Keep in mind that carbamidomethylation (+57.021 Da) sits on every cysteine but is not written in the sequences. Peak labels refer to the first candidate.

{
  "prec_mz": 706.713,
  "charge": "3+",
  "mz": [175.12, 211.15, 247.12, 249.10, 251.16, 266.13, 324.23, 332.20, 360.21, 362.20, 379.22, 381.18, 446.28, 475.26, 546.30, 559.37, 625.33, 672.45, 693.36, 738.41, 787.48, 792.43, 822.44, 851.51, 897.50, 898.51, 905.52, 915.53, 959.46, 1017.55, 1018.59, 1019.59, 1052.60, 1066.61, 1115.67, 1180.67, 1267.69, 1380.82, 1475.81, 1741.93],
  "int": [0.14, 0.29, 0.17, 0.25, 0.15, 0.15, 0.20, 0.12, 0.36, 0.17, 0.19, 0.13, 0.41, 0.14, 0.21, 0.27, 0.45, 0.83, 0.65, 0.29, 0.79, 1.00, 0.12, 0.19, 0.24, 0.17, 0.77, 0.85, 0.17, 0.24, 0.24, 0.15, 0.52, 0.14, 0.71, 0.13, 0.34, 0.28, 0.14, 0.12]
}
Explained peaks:
y1 175.12
y4 446.28
y5 559.37
y6 672.45
y7 787.48
y8 915.53
y9 1052.60
y10 1180.67
y11 1267.69
y12 1380.82
b2 247.12
b3 360.21
b5 625.33
b6 738.41
b7 851.51
b9 1066.61
y8-H2O 897.50
y13-H2O 1475.81
a3 332.20
b15-H2O or y15-NH3 1741.93
Candidate: (fo)-AFLQHILSQHQDLLSAIR
Conf.: 85%
Modified residues: formylation on the N-terminus
Cleavages seen: 13 of 17
Neutral mass: 2117.117 Da

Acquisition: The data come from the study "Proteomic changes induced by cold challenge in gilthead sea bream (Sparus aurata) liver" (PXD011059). The sample was taken from Sparus aurata. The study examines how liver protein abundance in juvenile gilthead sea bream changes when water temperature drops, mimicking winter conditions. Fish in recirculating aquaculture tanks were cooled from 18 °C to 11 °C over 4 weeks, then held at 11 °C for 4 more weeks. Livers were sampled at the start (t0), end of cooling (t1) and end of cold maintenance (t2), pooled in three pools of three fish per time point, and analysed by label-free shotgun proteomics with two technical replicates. The sample was digested using trypsin. What were the spectra measured on? Q-Tof Ultima. Fragment masses are of low resolution, good to about 0.5 m/z.